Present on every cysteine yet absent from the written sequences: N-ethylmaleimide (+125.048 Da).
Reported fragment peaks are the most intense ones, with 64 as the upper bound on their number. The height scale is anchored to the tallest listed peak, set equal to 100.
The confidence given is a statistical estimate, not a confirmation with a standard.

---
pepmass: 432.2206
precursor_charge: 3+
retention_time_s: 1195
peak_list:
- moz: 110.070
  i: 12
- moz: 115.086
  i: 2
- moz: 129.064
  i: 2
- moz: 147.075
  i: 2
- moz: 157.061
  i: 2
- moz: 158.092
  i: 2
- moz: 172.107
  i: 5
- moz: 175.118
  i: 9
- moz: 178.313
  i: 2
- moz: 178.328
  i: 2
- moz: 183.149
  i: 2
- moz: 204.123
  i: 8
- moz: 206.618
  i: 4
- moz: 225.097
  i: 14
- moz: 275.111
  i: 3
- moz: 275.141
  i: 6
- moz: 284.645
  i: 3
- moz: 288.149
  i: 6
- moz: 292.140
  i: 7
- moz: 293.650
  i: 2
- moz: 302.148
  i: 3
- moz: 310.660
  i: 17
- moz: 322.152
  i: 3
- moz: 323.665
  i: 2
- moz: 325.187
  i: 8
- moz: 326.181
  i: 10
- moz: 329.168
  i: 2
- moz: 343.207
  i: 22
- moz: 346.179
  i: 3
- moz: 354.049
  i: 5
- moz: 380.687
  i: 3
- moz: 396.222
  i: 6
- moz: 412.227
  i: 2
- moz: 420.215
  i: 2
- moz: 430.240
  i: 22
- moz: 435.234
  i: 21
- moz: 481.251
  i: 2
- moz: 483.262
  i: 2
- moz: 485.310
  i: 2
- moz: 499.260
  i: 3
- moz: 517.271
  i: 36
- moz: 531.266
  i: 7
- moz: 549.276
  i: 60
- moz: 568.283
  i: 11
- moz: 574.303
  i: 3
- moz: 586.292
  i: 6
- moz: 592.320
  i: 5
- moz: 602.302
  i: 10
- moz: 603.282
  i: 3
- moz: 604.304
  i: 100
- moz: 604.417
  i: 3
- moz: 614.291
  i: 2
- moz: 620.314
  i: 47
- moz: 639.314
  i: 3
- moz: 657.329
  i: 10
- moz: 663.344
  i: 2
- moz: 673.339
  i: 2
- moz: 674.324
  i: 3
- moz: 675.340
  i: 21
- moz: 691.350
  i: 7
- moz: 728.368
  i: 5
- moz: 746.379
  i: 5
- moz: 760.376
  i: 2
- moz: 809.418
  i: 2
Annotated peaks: 110.070 (H immonium), 158.092 (y1-NH3), 172.107 (y3++), 175.118 (y1), 206.618 (y4-H2O++), 225.097 (b2), 275.141 (b5++), 293.650 (y6-H2O++), 302.148 (b6-NH3++), 310.660 (b6++), 322.152 (b3), 325.187 (internal PLN), 326.181 (y3-NH3), 329.168 (y7-H2O++), 343.207 (y3), 346.179 (b7++), 380.687 (b8-H2O++), 396.222 (internal PLNA), 412.227 (y4-H2O), 430.240 (y4), 435.234 (b4), 499.260 (y5-H2O), 517.271 (y5), 531.266 (b5-H2O), 549.276 (b5), 586.292 (y6-H2O), 592.320 (a6), 602.302 (b6-H2O), 603.282 (b6-NH3), 604.304 (y6), 620.314 (b6), 657.329 (y7-H2O), 673.339 (b7-H2O), 674.324 (b7-NH3), 675.340 (y7), 691.350 (b7), 728.368 (y8-H2O), 746.379 (y8), 760.376 (b8-H2O)
Proposed peptide: HSPLNAASSSPAR
Match confidence: 99%
Modified residues: none
Mass error: -2.0 ppm
Bond coverage: 10 of 12
Observed mass: 1293.640 Da
Order taken from the database: H1-S2, P11-A12

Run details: Species in the dataset: Yarrowia lipolytica and Rhodotorula toruloides. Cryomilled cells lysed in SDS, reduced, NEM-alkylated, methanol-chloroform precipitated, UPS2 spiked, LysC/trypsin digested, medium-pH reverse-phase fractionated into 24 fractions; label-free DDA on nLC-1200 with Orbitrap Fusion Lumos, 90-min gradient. Digested with trypsin. For these spectra the fragmentation method was HCD.